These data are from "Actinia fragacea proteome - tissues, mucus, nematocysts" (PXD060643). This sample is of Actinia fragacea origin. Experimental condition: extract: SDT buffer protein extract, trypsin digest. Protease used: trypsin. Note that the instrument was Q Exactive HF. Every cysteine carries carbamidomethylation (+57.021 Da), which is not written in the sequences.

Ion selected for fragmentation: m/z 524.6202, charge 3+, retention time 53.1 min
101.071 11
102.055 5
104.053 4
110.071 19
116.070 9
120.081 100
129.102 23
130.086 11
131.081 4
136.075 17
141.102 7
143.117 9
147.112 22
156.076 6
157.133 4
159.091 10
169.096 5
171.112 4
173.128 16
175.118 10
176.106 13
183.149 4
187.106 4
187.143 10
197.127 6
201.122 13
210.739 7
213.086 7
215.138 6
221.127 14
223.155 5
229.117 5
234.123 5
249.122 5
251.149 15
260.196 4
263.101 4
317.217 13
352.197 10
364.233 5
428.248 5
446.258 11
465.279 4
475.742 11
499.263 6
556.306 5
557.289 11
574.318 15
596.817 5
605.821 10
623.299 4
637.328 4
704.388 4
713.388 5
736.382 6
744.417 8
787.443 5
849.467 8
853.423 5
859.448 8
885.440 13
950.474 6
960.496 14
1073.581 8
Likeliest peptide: FTLHLTDGLQEGLK (confidence 99%)
Modified residues: none
Error: +2.1 ppm
Cleavages seen: 12 of 13
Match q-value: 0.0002
Observed mass: 1570.839 Da
Residues whose order the peaks leave open: F1-T2
Fragment assignments: 147.112 (y1 +K); 260.196 (y2 +L); 317.217 (y3 +G); 446.258 (y4 +E); 574.318 (y5 +Q); 744.417 (y7 +GL); 859.448 (y8 +D); 960.496 (y9 +T); 1073.581 (y10 +L); 605.821 (y11 2+ +H); 249.122 (b2 +FT); 499.263 (b4 +LH); 713.388 (b6 +LT); 885.440 (b8 +DG); 129.102 (y1-H2O); 130.086 (y1-NH3); 428.248 (y4-H2O); 556.306 (y5-H2O); 557.289 (y5-NH3); 596.817 (y11-H2O 2+); 221.127 (a2); 143.117 (int. GL-CO); 171.112 (int. GL); 187.143 (int. TL-CO); 197.127 (int. TL-H2O); 215.138 (int. TL); 223.155 (int. LH-CO); 251.149 (int. LH); 352.197 (int. TLH); 364.233 (int. LHL); 465.279 (int. TLHL); 101.071 (imm(Q)); 102.055 (imm(E)); 110.071 (imm(H)); 120.081 (imm(F))